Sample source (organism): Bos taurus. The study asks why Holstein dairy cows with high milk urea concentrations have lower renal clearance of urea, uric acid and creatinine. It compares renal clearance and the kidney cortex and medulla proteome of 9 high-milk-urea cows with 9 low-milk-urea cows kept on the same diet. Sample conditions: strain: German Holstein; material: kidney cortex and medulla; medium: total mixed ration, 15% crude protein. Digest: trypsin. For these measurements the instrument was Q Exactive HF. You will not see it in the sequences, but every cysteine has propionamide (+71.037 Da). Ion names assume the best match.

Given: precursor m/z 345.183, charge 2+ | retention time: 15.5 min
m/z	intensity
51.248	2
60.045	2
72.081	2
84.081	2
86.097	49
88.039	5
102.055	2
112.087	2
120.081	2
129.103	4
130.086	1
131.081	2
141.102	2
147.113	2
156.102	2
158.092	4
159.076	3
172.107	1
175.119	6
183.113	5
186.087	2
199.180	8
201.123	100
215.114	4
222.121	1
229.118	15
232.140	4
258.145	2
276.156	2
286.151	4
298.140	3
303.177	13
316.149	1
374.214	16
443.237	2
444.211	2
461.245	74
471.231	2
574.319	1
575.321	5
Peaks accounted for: 60.045 [imm. S]; 86.097 [imm. L/I]; 88.039 [a1]; 112.087 [imm. R-NH3]; 131.081 [int(SA-CO)]; 158.092 [y1-NH3]; 159.076 [int(SA)]; 175.119 [y1]; 201.123 [a2]; 215.114 [y2-NH3]; 222.121 [y5-H2O++]; 229.118 [b2]; 232.140 [y2]; 286.151 [y3-NH3]; 298.140 [b3-H2O]; 303.177 [y3]; 316.149 [b3]; 374.214 [y4]; 443.237 [y5-H2O]; 461.245 [y5]
Peptide: DLSAAGR (high)
Modified residues: none
Elemental formula: C27H48N10O11
Explained intensity: 85%
Source protein: Solute carrier family 34 member 3 (SLC34A3, G3MXY5)
Position in protein: 59-65
Neutral mass: 688.351 Da